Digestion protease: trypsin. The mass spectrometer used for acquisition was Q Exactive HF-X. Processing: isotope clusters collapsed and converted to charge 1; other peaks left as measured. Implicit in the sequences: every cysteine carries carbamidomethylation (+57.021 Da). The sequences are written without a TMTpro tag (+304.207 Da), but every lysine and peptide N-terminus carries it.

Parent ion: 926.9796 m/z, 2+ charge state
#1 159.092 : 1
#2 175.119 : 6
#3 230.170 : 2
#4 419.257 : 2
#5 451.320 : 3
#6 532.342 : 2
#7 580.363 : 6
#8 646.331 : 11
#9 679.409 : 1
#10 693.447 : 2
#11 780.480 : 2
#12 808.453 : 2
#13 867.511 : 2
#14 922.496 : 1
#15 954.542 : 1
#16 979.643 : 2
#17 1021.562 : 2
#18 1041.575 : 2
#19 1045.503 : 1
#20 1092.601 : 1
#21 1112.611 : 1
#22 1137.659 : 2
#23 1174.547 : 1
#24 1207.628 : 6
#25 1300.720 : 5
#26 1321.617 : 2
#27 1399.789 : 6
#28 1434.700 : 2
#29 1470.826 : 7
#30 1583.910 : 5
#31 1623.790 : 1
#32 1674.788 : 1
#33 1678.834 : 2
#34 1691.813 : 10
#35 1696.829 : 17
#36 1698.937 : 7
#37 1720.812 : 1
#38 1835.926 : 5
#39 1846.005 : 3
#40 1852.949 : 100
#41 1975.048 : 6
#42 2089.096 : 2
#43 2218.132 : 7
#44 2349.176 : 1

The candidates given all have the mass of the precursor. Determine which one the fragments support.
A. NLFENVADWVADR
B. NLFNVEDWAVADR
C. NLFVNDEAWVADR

Best fit: A

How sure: 99%
Identified fragments: p at 1852.95; y5 at 646.33; b8 at 1207.63; y1 at 175.12; y11 at 1321.62; b12 at 1678.83; b1 at 419.26; b6 at 1021.56; y12 at 1434.70; b4 at 808.45; b2 at 532.34; b3 at 679.41; y9 at 1045.50; b5 at 922.50; y10 at 1174.55; imm(W) at 159.09; b7 at 1092.60